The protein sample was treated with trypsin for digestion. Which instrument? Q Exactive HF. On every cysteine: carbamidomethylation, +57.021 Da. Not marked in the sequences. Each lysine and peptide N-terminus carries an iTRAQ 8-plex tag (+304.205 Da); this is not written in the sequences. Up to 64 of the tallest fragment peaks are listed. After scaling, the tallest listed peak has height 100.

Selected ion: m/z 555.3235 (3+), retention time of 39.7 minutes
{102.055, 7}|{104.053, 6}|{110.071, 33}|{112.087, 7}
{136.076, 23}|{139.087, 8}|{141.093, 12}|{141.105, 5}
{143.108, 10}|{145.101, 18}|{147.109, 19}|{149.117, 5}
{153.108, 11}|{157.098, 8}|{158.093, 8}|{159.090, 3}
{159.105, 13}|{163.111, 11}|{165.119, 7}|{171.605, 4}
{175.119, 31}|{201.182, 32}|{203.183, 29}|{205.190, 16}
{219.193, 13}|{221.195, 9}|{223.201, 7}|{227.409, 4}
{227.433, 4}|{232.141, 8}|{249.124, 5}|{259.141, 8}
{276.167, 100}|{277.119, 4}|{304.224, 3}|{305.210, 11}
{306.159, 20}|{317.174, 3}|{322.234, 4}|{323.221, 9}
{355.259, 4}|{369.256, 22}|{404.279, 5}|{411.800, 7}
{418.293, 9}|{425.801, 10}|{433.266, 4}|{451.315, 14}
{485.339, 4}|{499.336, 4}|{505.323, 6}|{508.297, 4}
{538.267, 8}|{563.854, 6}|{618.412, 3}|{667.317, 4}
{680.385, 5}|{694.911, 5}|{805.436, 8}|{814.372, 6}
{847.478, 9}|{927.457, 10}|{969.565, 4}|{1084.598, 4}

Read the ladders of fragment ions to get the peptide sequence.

A neutral mass of 1662.949 Da follows from the precursor at m/z 555.3235 with charge 3+.

y series, C-terminal end first, starting from the mass of water plus a proton (19.018):
y1 175.119: +156.101 = R
y2 276.167: +101.048 = T
y4 538.267: +262.100 = maybe D + F, or M + M; order not shown
y5 667.317: +129.050 = E
y6 814.372: +147.055 = F
y7 927.457: +113.085 = L/I
Spacing between the final y ion and MH+: 736.50 = K(+304.21) with the terminal +304.21

Combined: KLFE<262.100>TR. These steps give only the mass of each gap. Leu and Ile weigh the same, so both are written L.

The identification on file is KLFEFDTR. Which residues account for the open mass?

The gap of 262.100 is FD, calculated 262.095.
Total: 1662.955 Da calculated, 1662.949 Da from the precursor.

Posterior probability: 99%
Peaks accounted for:
175.12,y1+
276.17,y2+
538.27,y4+
667.32,y5+
814.37,y6+
927.46,y7+
369.26,b1++
425.80,b2++
499.34,b3++
563.85,b4++
694.91,b6++
158.09,y1-NH3+
259.14,y2-NH3+
102.06,immonium E
112.09,immonium R-NH3
305.21,cleaved tag